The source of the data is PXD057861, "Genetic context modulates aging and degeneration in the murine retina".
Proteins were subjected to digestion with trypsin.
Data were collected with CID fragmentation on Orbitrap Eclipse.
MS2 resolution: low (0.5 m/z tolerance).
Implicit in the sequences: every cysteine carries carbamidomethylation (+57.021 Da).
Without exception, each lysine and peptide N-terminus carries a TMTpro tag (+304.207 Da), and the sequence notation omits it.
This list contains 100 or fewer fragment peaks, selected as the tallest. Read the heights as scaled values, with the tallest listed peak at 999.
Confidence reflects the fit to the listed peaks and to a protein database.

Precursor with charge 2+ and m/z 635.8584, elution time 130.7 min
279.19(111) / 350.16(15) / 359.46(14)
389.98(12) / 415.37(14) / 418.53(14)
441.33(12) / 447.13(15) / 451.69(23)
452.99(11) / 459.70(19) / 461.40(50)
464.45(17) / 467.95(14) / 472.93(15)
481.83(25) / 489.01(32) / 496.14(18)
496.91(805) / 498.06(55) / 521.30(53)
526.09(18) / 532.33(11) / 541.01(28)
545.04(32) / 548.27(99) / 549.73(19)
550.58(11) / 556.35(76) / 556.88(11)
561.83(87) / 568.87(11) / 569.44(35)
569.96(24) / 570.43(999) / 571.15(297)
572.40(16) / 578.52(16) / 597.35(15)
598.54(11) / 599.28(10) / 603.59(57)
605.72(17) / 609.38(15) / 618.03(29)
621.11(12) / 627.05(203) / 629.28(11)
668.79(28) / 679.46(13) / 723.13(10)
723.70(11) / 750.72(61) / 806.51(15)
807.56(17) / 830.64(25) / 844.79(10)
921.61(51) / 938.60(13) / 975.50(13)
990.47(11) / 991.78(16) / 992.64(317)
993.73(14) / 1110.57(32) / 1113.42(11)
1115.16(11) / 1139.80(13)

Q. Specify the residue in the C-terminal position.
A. It is leucine or isoleucine (L/I).

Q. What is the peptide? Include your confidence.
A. LNAFGNAFL 0.99

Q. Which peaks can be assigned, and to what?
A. 992.64: b7; 627.05: prec-H2O++; 279.19: y2; 750.72: b4; 603.59: b3; 521.30: y5; 921.61: b6; 993.73: b7 M+1

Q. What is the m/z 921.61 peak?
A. It is b6 at m/z 921.61: the first 6 residues (LNAFGN), charge 1+.

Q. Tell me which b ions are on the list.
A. b3, b4, b6 and b7.